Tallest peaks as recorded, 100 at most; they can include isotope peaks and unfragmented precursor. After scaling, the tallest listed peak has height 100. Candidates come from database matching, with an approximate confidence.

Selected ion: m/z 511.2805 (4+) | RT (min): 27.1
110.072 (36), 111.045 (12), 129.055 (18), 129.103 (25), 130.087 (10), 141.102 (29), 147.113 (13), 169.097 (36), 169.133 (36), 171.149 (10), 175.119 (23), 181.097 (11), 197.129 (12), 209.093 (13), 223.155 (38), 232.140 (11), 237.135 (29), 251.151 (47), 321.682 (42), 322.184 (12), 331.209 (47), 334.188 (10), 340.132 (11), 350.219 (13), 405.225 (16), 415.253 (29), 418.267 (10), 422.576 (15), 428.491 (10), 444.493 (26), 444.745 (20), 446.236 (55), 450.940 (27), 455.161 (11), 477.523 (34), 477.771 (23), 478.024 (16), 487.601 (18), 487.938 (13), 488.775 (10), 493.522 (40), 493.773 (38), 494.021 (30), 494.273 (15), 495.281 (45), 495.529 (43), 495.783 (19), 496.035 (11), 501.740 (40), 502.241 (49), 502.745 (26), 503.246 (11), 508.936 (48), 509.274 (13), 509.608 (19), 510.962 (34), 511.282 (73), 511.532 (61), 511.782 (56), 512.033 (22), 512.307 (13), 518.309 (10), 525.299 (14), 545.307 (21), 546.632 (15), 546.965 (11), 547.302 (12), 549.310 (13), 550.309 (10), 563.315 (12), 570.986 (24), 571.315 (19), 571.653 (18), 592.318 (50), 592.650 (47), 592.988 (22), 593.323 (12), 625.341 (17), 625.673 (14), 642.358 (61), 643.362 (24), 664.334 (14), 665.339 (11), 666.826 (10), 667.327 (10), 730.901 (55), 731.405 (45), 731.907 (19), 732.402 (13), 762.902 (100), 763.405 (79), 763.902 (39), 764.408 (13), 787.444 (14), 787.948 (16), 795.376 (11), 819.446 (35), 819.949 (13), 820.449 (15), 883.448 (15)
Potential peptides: {"APVHLPQRPEM[Oxidation]KPVDVGR": "firm, 99%"}
Elemental formula: C89H148N28O25S | Error: +1.8 ppm | Share of listed intensity explained: 66% | Bond coverage: 12 of 17 | Protein match: Bromodomain-containing protein 4 (BRD4, O60885) | Residues: 1142-1159 | Order not shown by the fragments: P6-E10, M11-K12
Labelled peaks: y1 +R = 175.119, y2 +G = 232.140, y3 +V = 331.209, y4 +D = 446.236, y5 +V = 545.307, y6 +P = 642.358, y6^2+ = 321.682, y13^2+ = 762.902, y13^3+ = 508.936, y14^2+ +L = 819.446, y14^3+ = 546.632, y15^3+ +H = 592.318, y15^4+ = 444.493, y16^3+ +V = 625.341, y17^4+ +P = 493.522, b2 +AP = 169.097, b4 +VH = 405.225, b5 +L = 518.309, b10^2+ = 563.315, y13-CH4SO^2+ = 730.901, y14-CH4SO^2+ = 787.444, a2 = 141.102, precursor-CH4SO^4+ = 495.281, precursor^4+ = 511.282, PVH internal = 334.188, VHL internal = 350.219, imm. H = 110.072, y6^2+ isotope = 322.184, y15^4+ isotope = 444.745, y17^4+ isotope = 493.773, y17^4+ 2nd isotope = 494.021, y17^4+ 3rd isotope = 494.273, precursor-CH4SO^4+ isotope = 495.529, precursor-CH4SO^4+ 2nd isotope = 495.783, precursor-CH4SO^4+ 3rd isotope = 496.035, y13^3+ isotope = 509.274, y13^3+ 2nd isotope = 509.608, precursor^4+ isotope = 511.532, precursor^4+ 2nd isotope = 511.782, precursor^4+ 3rd isotope = 512.033, y14^3+ isotope = 546.965, y14^3+ 2nd isotope = 547.302, y15^3+ isotope = 592.650, y15^3+ 2nd isotope = 592.988, y15^3+ 3rd isotope = 593.323, y16^3+ isotope = 625.673, y6 isotope = 643.362, y13-CH4SO^2+ isotope = 731.405, y13-CH4SO^2+ 2nd isotope = 731.907, y13^2+ isotope = 763.405, y13^2+ 2nd isotope = 763.902, y13^2+ 3rd isotope = 764.408, y14-CH4SO^2+ isotope = 787.948, y14^2+ isotope = 819.949, y14^2+ 2nd isotope = 820.449

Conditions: The sample comes from Homo sapiens. Digestion: trypsin. Acquired with HCD fragmentation.